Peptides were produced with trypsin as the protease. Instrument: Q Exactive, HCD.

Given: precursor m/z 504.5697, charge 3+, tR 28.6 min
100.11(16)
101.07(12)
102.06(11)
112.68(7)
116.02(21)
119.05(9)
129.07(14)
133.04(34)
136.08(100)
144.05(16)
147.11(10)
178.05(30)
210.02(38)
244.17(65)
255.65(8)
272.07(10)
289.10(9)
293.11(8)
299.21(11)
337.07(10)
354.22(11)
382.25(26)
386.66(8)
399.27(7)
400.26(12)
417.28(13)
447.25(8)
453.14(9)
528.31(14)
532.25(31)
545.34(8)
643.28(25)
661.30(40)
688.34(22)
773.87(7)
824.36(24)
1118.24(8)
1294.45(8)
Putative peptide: KGLTQC[Carbamidomethyl]YEC[Carbamidomethyl]QPK - almost certain, 99%
Mass error: -2.4 ppm; Bond coverage: 8 of 11; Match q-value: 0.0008; Measured neutral mass: 1510.687 Da; Residues whose order the peaks leave open: K1-L3, C9-Q10
Fragment assignments: 101.07 = imm. Q; 102.06 = imm. E; 133.04 = imm. C(cam); 136.08 = imm. Y; 147.11 = y1; 244.17 = y2; 255.65 = b5-H2O++; 289.10 = int. QC[Carbamidomethyl]; 299.21 = b3; 382.25 = b4-H2O; 400.26 = b4; 453.14 = int. C[Carbamidomethyl]YE; 528.31 = b5; 532.25 = y4; 643.28 = y5-H2O; 661.30 = y5; 688.34 = b6; 824.36 = y6